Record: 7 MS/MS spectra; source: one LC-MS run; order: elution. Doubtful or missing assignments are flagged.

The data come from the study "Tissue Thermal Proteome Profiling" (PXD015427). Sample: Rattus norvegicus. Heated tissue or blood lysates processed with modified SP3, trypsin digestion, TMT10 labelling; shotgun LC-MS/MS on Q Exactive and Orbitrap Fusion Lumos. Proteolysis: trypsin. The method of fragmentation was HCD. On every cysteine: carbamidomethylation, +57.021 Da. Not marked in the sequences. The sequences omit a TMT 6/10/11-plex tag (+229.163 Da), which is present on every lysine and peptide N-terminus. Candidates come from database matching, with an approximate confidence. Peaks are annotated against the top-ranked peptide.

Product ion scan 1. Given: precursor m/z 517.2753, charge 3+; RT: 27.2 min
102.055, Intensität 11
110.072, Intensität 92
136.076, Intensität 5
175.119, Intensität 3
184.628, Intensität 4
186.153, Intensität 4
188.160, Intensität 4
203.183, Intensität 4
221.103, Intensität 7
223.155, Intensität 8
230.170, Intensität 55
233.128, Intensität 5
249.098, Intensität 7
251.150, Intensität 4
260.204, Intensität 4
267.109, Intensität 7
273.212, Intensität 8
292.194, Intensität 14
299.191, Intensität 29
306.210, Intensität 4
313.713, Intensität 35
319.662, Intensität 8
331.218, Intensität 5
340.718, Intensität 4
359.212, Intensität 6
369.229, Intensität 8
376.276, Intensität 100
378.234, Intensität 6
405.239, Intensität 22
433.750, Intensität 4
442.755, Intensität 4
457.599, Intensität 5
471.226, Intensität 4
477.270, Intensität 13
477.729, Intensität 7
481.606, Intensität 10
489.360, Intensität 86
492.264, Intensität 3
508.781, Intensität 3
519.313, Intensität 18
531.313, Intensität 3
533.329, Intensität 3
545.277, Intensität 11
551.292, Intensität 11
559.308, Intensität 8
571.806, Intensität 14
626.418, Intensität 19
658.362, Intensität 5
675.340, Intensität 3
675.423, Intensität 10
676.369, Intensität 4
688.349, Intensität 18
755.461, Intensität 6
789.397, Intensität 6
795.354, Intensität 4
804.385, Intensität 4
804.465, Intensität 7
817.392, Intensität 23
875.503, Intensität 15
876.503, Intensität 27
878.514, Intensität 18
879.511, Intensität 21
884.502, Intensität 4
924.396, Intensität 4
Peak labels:
376.28 y1
489.36 y2
626.42 y3
313.71 y3++
755.46 y4
378.23 y4++
884.50 y5
442.76 y5++
795.35 b4
924.40 b5
369.23 y4-H2O++
433.75 y5-H2O++
571.81 y7-H2O++
223.16 internal-HI-CO
249.10 internal-EH-H2O
251.15 internal-HI
267.11 internal-EH
102.06 Imm-E
110.07 Imm-H
136.08 Imm-Y
230.17 tag ion
Rank 1: CP[Oxidation]YEEHIK (weak, 60%)

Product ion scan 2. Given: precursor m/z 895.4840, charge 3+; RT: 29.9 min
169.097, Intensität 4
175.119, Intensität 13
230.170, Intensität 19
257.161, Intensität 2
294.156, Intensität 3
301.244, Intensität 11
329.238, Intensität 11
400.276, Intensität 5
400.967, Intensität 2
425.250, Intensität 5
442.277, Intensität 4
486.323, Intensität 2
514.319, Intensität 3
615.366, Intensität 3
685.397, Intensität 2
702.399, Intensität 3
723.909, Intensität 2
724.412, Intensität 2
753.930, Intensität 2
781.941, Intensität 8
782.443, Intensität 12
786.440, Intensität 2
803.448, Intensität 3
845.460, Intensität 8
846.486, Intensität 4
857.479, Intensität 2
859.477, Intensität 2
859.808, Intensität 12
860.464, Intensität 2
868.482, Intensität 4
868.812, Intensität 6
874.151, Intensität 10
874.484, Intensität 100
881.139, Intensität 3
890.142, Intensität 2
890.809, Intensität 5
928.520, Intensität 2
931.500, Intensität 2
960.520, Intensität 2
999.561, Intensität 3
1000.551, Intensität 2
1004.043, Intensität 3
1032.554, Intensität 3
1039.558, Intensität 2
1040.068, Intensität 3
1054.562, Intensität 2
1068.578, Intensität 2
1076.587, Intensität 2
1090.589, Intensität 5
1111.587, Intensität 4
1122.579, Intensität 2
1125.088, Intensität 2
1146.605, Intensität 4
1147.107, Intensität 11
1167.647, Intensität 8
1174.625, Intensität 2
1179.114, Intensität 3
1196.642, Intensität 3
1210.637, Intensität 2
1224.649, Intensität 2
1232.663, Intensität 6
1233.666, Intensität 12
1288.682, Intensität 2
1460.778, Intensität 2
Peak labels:
175.12 y1
442.28 y4
685.40 y7
786.44 y8
857.48 y9
928.52 y10
999.56 y11
1167.65 y13
329.24 b1
400.28 b2
514.32 b3
615.37 b4
702.40 b5
803.45 b6
931.50 b7
1032.55 b8
257.16 y2-NH3
425.25 y4-NH3
301.24 a1
486.32 a3
874.15 prec-CH4SO+++
230.17 tag ion
Rank 1: VANTSTQTM[Oxidation]GPR[Dimethyl]PAAAATAATPAVR (moderate, 80%); VANTSTQTMGP[Oxidation]R[Dimethyl]PAAAATAATPAVR (very weak, 5%)

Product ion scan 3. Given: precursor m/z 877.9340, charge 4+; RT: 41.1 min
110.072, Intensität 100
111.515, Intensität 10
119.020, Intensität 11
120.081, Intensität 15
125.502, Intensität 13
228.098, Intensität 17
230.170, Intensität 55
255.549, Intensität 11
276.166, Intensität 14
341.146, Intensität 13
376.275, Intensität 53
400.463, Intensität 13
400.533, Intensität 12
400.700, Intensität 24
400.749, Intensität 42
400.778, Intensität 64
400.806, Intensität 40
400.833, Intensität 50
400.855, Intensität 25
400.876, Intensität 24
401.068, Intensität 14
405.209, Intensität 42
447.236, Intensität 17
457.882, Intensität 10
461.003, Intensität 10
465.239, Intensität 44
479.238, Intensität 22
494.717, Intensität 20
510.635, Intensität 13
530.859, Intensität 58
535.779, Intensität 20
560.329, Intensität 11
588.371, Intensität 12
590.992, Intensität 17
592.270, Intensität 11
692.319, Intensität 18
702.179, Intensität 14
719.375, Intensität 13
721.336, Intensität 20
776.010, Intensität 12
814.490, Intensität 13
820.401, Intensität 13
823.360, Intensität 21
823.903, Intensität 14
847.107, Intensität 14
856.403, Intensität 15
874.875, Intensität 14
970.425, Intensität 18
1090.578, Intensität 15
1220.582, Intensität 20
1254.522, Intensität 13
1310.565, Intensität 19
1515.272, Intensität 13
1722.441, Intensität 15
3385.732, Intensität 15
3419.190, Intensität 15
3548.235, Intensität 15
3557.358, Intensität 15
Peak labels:
276.17 y2
405.21 y3
692.32 y6
823.36 y7
970.43 y8
1310.57 y11
721.34 b4
820.40 b5
479.24 b6++
535.78 b7++
1090.58 b15-H2O++
341.15 internal-PDQ
110.07 Imm-H
120.08 Imm-F
230.17 tag ion
Rank 1: SQEM[Oxidation]VHLVNKEPTETPDQFMTADETR via the M+1 peak (strong, 85%); SQEM[Oxidation]VHLVN[Deamidated]KEPTETPDQFMTADETR (very weak, 5%)
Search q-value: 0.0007

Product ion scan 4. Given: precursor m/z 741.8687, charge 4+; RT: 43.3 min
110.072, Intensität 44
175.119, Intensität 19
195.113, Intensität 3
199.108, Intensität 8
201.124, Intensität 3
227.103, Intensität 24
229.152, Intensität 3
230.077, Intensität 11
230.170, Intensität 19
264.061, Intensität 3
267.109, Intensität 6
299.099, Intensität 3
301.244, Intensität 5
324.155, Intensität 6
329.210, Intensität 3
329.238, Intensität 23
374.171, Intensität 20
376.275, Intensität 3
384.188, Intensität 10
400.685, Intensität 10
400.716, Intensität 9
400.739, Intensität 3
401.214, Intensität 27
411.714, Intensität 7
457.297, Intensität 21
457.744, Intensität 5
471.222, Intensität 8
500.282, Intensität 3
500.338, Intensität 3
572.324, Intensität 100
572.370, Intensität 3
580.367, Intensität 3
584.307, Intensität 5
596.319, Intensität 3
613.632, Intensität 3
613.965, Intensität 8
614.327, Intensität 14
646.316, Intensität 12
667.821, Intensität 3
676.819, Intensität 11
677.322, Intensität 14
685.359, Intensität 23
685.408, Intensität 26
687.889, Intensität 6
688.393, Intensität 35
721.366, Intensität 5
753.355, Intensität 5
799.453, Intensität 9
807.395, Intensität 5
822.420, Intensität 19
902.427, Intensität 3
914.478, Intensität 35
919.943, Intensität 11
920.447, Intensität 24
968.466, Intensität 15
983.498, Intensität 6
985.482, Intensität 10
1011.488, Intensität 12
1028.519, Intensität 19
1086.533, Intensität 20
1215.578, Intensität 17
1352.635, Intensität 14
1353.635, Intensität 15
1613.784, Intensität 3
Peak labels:
175.12 y1
401.21 y3
500.28 y4
614.33 y5
685.36 y6
822.42 y7
411.71 y7++
985.48 y8
1086.53 y9
1215.58 y10
1352.64 y11
676.82 y11++
919.94 y15++
613.63 y15+++
968.47 y16++
329.24 b1
457.30 b2
572.32 b3
685.41 b4
799.45 b5
914.48 b6
1028.52 b7
384.19 y3-NH3
596.32 y5-H2O
667.82 y11-H2O++
1011.49 b7-NH3
301.24 a1
195.11 internal-PP
199.11 internal-PE-CO
227.10 internal-PE
230.08 internal-ND
267.11 internal-HE
324.16 internal-PPE
374.17 internal-PEF
471.22 internal-QDIN
584.31 internal-PPEFL
721.37 internal-PPEFLH
753.36 internal-PEFLHE
110.07 Imm-H
230.17 tag ion
613.97 y15+++ iso1
677.32 y11++ iso1
920.45 y15++ iso1
1353.64 y11 iso1
Rank 1: VQDINDNPPEFLHETYHANVPER via the M+1 peak (very strong, 99%)
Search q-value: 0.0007

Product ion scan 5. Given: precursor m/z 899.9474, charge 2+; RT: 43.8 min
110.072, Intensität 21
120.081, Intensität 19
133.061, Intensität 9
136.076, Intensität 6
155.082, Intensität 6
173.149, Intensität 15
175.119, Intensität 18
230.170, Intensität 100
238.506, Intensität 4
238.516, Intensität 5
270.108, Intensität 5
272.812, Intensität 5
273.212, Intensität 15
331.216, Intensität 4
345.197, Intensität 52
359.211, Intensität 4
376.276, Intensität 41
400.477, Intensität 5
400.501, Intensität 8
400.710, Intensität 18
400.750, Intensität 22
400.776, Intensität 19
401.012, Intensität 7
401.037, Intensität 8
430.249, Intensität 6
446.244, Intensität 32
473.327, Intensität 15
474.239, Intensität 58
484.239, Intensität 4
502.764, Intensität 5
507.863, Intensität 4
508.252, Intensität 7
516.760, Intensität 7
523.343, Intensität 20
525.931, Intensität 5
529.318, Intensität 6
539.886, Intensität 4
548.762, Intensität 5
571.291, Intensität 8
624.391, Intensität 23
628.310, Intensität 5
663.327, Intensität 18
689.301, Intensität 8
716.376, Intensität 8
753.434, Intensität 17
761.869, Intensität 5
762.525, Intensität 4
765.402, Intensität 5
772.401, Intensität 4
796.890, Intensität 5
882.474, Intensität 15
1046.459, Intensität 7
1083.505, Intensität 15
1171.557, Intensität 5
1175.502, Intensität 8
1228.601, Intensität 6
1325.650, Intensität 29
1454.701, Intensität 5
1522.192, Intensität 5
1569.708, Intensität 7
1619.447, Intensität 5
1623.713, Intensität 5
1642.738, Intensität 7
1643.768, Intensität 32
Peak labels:
376.28 y1
523.34 y2
624.39 y3
753.43 y4
882.47 y5
1228.60 y8
1325.65 y9
663.33 y9++
1454.70 y10
345.20 b1
474.24 b2
571.29 b3
628.31 b4
1046.46 b7
1175.50 b8
1083.51 y6-NH3
446.24 a2
155.08 internal-PG
120.08 Imm-F
230.17 tag ion
Rank 1: DEPGAW[Dioxidation]EETFK (strong, 90%)
Error: -1.4 ppm
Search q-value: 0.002

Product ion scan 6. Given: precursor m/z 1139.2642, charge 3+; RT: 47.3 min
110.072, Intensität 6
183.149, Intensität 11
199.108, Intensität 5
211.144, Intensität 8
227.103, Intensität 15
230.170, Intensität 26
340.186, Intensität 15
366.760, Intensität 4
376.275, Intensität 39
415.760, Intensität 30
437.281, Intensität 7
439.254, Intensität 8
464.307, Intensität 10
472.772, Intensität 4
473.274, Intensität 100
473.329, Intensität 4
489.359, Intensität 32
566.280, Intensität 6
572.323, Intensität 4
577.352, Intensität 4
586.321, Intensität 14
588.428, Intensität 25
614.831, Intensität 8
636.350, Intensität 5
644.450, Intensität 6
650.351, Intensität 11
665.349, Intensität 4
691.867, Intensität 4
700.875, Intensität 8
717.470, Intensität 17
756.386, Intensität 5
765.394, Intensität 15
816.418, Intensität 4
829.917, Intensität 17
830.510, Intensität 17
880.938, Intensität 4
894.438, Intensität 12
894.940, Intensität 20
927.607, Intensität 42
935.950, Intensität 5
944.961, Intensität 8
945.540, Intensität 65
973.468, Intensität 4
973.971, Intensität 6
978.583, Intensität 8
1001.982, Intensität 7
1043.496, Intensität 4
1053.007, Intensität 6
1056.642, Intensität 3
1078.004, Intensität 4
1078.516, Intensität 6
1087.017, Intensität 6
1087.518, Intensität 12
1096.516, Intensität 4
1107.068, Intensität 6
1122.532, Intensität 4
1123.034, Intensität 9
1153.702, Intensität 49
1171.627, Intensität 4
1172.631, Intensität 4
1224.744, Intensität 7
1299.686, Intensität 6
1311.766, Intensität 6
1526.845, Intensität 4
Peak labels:
376.28 y1
489.36 y2
588.43 y3
717.47 y4
927.61 y6
464.31 y6++
1056.64 y7
1153.70 y8
577.35 y8++
1224.74 y9
1311.77 y10
644.45 b2
830.51 b4
415.76 b4++
945.54 b5
473.27 b5++
1171.63 b7
586.32 b7++
614.83 b8++
1299.69 b9
650.35 b9++
700.88 b10++
765.39 b11++
829.92 b12++
894.44 b13++
944.96 b14++
973.47 b15++
1001.98 b16++
691.87 b10-H2O++
756.39 b11-H2O++
935.95 b14-H2O++
1043.50 b17-H2O++
1087.02 b18-H2O++
1087.52 b18-NH3++
1122.53 b19-H2O++
1123.03 b19-NH3++
183.15 internal-PL-CO
199.11 internal-PE-CO
211.14 internal-PL
227.10 internal-PE
340.19 internal-EPL
439.25 internal-PLEV
566.28 internal-PEPLE
665.35 internal-PEPLEV
230.17 tag ion
894.94 b13++ iso1
973.97 b15++ iso1
1172.63 b7 iso1
Rank 1: GKADDPEGATEEETGGTSAPEPLEVIK via the M+1 peak (very strong, 99%)
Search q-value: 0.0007

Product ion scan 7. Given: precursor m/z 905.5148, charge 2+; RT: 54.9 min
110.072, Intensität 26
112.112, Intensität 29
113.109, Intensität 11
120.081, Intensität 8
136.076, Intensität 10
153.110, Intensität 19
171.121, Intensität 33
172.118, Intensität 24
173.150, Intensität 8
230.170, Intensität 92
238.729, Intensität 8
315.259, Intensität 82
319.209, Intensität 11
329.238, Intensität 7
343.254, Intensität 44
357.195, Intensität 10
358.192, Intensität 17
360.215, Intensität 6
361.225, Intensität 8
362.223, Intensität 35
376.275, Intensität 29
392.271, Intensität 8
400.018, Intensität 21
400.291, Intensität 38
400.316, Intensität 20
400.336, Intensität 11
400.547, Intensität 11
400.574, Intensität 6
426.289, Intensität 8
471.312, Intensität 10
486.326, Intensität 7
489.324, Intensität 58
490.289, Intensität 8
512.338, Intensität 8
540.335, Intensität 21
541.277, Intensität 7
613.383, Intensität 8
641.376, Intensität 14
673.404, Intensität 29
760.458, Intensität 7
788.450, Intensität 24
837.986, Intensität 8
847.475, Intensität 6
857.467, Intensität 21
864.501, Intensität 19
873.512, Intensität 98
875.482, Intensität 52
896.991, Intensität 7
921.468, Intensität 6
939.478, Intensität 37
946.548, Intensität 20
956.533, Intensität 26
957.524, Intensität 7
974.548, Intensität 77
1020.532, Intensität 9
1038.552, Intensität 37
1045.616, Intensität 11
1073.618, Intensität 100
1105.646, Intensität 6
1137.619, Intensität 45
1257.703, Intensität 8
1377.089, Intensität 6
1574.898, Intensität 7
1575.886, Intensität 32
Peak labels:
376.28 y1
489.32 y2
673.40 y4
1105.65 y8
343.25 b1
490.29 b2
939.48 b6
1038.55 b7
1137.62 b8
471.31 y2-H2O
426.29 b2-CH4SO
540.34 b3-CH4SO
788.45 b5-CH4SO
875.48 b6-CH4SO
921.47 b6-H2O
974.55 b7-CH4SO
1020.53 b7-H2O
1073.62 b8-CH4SO
1257.70 b10-CH4SO
315.26 a1
873.51 prec-CH4SO++
896.99 prec-NH3++
120.08 Imm-F
230.17 tag ion
Rank 1: IM[Oxidation]NTFSVVPSP[Oxidation]K (moderate, 75%)